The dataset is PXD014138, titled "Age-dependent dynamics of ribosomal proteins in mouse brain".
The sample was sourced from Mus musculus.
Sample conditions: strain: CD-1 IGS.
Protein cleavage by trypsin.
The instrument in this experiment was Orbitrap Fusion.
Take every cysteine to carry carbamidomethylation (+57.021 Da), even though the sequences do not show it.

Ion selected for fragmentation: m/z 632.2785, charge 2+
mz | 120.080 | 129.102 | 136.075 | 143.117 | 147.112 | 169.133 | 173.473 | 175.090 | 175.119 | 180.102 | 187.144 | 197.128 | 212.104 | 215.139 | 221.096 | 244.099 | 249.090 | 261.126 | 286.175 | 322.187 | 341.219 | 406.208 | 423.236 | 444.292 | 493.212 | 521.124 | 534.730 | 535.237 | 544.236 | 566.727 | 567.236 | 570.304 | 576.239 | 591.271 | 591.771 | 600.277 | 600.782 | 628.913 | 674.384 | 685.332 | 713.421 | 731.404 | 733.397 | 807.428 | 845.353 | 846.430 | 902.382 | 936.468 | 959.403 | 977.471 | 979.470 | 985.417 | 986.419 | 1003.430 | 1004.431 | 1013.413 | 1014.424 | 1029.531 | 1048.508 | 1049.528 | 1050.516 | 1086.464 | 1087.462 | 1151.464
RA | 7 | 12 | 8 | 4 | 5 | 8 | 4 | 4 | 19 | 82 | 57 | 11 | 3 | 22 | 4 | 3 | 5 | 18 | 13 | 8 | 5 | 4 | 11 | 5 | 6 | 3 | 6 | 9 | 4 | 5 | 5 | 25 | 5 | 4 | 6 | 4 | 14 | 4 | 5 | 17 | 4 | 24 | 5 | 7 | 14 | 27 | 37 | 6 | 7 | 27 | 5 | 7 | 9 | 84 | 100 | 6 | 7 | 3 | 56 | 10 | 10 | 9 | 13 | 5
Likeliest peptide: LM(ox)TGCDFTFR [0.50]; alternatively IM(ox)TGCDFTFR [0.50]
Measured neutral mass: 1262.542 Da
What each peak is (first sequence): 120.080 is imm F, 175.119 is y1, 197.128 is b2-CH4SO, 261.126 is b2, 322.187 is y2, 406.208 is y3-NH3, 423.236 is y3, 493.212 is y8-H2O 2+, 566.727 is y9-H2O 2+, 570.304 is y4, 600.277 is prec-CH4SO 2+, 685.332 is y5, 845.353 is y6, 902.382 is y7, 985.417 is y8-H2O, 1003.430 is y8, 1004.431 is y8 isotope, 1086.464 is y9-CH4SO